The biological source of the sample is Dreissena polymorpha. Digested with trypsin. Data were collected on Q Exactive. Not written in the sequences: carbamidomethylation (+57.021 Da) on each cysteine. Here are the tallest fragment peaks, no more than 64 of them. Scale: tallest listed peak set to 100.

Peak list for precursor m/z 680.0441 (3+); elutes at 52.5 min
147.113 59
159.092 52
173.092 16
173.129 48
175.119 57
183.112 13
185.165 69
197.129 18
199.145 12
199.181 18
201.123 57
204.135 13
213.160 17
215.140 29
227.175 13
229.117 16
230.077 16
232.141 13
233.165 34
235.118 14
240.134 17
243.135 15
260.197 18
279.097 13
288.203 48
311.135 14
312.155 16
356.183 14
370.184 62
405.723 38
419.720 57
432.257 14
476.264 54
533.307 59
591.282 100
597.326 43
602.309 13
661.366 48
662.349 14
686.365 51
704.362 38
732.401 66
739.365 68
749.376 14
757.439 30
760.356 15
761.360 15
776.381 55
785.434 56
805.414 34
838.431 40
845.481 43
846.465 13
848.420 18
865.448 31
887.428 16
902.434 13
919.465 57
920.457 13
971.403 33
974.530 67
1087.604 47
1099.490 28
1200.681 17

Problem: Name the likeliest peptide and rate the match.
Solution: LVHHDHVLIELAQTGLSR [secure]

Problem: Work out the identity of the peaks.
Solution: [(175.119, "y1"), (185.165, "a2"), (213.160, "b2"), (370.184, "b6 2+"), (419.720, "b7 2+"), (432.257, "y4"), (476.264, "b8 2+"), (533.307, "y5"), (597.326, "b10 2+"), (602.309, "b5"), (661.366, "y6"), (732.401, "y7"), (739.365, "b6"), (838.431, "b7"), (845.481, "y8"), (974.530, "y9"), (1087.604, "y10"), (1200.681, "y11")]

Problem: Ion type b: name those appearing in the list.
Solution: b2, b5, b6, b7, b8 and b10.

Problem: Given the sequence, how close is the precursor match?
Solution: -0.7 ppm, based on a calculated m/z of 680.0446.